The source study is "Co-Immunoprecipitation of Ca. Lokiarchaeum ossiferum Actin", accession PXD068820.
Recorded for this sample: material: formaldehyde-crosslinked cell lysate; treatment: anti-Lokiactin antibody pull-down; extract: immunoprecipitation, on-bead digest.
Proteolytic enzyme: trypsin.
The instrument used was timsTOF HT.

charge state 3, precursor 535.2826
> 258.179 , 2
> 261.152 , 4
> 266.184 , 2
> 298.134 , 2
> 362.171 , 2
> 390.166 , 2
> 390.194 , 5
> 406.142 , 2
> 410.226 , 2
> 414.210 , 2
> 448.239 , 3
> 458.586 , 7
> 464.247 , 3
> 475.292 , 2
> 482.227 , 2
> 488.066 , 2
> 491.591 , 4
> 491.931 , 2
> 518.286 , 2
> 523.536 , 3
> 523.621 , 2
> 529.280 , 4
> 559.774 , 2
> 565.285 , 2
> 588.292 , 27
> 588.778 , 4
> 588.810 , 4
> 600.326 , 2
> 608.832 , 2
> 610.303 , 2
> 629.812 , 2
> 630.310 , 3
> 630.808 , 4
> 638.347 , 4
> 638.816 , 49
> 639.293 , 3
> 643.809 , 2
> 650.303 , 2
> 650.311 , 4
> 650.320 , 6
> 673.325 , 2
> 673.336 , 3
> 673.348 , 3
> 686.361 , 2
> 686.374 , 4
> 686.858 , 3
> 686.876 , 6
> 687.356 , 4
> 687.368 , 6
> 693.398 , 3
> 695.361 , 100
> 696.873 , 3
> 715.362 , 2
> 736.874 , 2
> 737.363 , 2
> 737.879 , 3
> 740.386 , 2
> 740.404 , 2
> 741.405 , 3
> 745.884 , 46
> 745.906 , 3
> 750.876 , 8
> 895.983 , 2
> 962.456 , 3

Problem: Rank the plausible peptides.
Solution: LTITGRPNTPYEGGK
Assignment confidence: 99%

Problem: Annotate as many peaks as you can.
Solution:
ion	m/z
y13++	695.36
y12++	638.82
y14++	745.88
y11++	588.29
y4+	390.19
y13-NH3++ isotope	687.36
parent-H2O+++	529.28
y3+	261.15
y12-NH3++ isotope	630.81
y6+	650.31
y12-NH3++	630.31
y13-NH3++	686.86
y9+	962.46
y10++	559.77
y12-H2O++	629.81
internal PYE	390.17
y14-H2O++	736.87
internal TPY	362.17
y13-H2O++	686.36
y14-NH3++	737.36

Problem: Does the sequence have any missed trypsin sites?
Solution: None.

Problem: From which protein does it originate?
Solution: UBC core domain-containing protein (NEF87_003384, A0ABY6HXC4), residues 41 to 55.